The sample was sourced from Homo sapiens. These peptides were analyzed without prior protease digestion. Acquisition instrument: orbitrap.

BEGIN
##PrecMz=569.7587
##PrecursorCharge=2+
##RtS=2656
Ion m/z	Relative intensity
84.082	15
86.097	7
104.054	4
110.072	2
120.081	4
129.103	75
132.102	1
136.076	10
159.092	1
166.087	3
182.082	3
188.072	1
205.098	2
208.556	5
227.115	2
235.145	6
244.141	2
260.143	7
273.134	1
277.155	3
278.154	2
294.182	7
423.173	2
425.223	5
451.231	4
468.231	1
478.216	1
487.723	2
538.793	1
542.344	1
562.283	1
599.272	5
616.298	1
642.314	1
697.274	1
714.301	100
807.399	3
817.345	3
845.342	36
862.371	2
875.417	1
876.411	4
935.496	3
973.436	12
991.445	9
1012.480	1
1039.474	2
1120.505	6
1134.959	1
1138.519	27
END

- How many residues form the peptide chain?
  9 residues long.

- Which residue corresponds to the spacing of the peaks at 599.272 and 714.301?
  The spacing of 115.029 matches aspartate (D), whose residue mass is 115.027.

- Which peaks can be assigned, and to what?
  166.087 [y1+] | 294.182 [y2+] | 425.223 [y3+] | 244.141 [b2+] | 468.231 [b4+] | 599.272 [b5+] | 714.301 [b6+] | 845.342 [b7+] | 423.173 [b7++] | 973.436 [b8+] | 277.155 [y2-NH3+] | 227.115 [b2-NH3+] | 697.274 [b6-NH3+] | 478.216 [b8-H2O++] | 817.345 [a7+] | 1138.519 [precursor+] | 260.143 [int. MK] | 84.082 [imm. K-NH3] | 104.054 [imm. M] | 110.072 [imm. H] | 120.081 [imm. F]

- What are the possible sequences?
  SRHSMDMKF, probability 99%